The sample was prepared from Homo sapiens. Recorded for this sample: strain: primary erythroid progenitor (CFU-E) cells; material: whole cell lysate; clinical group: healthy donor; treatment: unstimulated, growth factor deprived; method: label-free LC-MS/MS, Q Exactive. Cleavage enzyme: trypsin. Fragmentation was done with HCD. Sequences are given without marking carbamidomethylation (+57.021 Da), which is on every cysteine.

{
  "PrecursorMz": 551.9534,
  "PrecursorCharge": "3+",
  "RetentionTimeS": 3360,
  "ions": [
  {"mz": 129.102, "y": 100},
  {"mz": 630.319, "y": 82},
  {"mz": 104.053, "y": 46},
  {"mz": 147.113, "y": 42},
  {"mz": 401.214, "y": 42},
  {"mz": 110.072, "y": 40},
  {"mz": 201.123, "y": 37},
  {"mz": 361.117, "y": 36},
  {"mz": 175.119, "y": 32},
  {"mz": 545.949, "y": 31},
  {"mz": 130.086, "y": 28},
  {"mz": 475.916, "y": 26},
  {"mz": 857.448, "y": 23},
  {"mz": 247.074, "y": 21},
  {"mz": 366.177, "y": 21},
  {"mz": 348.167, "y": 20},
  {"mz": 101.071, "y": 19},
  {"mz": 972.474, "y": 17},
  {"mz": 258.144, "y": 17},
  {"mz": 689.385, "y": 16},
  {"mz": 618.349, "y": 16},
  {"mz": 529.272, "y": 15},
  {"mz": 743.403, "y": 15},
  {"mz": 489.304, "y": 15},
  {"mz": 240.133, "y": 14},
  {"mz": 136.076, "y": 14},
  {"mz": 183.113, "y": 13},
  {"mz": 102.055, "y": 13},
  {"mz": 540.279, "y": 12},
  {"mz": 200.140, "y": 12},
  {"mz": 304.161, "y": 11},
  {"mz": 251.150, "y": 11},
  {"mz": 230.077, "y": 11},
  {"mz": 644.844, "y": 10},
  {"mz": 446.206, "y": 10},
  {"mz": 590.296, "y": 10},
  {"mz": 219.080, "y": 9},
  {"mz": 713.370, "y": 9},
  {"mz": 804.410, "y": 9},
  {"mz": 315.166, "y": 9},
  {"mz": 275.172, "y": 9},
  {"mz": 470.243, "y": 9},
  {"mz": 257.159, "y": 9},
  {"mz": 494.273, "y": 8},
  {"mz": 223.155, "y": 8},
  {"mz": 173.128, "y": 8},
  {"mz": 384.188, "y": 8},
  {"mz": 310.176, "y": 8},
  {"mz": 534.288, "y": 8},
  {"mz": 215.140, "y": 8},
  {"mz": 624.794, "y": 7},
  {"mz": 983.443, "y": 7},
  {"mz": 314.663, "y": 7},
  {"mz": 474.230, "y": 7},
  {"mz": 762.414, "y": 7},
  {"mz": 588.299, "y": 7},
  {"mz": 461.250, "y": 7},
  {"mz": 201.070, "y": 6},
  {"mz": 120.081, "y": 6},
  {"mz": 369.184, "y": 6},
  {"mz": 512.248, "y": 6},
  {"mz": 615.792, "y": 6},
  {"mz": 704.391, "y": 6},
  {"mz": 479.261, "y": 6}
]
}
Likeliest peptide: EVHIEKNDAETLQK
P(correct): 99%
Mass error: +0.8 ppm; Intensity explained: 49%; Cleavages seen: 9 of 13; Observed mass: 1652.838 Da; Order taken from the database: E1-V2, E5-N7, T11-L12
Peaks accounted for: [(129.102, "y1-H2O+"), (147.113, "y1+"), (110.072, "Imm-H"), (201.123, "a2+"), (545.949, "parent-H2O+++"), (130.086, "y1-NH3+"), (475.916, "y12+++"), (366.177, "b3+"), (348.167, "b3-H2O+"), (101.071, "Imm-Q"), (258.144, "y2-NH3+"), (689.385, "y6+"), (618.349, "y5+"), (489.304, "y4+"), (240.133, "b4++"), (102.055, "a1+"), (644.844, "y11++"), (590.296, "b5-H2O+"), (713.370, "y12++"), (804.410, "y7+"), (275.172, "y2+"), (257.159, "y2-H2O+"), (624.794, "b11-H2O++"), (474.230, "b8-H2O++"), (588.299, "y10++"), (461.250, "b4-H2O+"), (479.261, "b4+")]
Probable second peptide in the scan: MDNITQPER, 2+, precursor 552.26. Ions: y1+ 175.119, b2+ 247.074, y2+ 304.161, b3+ 361.117, y3+ 401.214, y4+ 529.272, y5+ 630.319, y6+ 743.403, y7+ 857.448, y8+ 972.474